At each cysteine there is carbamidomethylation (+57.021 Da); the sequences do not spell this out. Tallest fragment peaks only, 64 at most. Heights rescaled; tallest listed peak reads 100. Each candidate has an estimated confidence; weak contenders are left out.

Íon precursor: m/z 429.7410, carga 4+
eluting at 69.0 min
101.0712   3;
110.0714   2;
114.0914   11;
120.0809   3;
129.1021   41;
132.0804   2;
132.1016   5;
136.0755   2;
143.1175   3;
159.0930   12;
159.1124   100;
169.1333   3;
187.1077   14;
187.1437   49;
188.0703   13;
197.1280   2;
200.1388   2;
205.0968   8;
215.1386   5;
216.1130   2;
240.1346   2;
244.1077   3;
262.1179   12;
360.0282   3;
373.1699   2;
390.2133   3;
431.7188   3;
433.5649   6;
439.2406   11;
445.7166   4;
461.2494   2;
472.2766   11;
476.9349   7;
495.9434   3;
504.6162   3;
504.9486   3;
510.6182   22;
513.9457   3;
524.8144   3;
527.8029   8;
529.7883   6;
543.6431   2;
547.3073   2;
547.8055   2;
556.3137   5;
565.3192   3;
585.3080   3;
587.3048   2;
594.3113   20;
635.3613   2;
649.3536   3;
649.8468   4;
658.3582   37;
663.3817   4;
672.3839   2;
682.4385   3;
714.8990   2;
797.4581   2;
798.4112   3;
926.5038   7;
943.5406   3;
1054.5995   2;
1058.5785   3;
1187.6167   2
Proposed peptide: SVTLKEDGVRGLAKGW
Probability correct: 0.99
Mods: none
Chemical formula: C76H126N22O23
Calculated monoisotopic mass: 1714.9366 Da
Share of listed intensity explained: 68%
Bonds covered: 11 of 15
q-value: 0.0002
Source protein: Solute carrier family 25 member 3 (SLC25A3, Q00325)
Residues: 108-123
Order not shown by the fragments: G8-L12
Annotated peaks: {"imm W": 159.0930, "a2": 159.1124, "b2": 187.1077, "internal TL-CO": 187.1437, "internal TL-H2O": 197.1280, "internal AK": 200.1388, "y1": 205.0968, "internal TL": 215.1386, "y2-H2O": 244.1077, "y2": 262.1179, "internal KED": 373.1699, "y3": 390.2133, "y12 3+": 439.2406, "y4": 461.2494, "y9 2+": 472.2766, "y13 3+": 476.9349, "b15 3+": 504.6162, "b15 3+ 13C": 504.9486, "y14 3+": 510.6182, "y10 2+": 529.7883, "y15 3+": 543.6431, "y11-H2O 2+": 585.3080, "y11 2+": 594.3113, "y12-H2O 2+": 649.3536, "y12-NH3 2+": 649.8468, "y12 2+": 658.3582, "y13 2+": 714.8990, "y9": 943.5406, "y10": 1058.5785, "y11": 1187.6167}

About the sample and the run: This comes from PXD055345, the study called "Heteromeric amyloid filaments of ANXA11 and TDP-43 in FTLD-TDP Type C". The sample originates from Homo sapiens. Sample details: material: prefrontal cortex, sarkosyl-insoluble filament extract; clinical group: FTLD-TDP type C; extract: sarkosyl-insoluble, chymotrypsin digest; fraction: 1. Cleaved with chymotrypsin. The measurements used Q Exactive Plus as the mass spectrometer and HCD for fragmentation.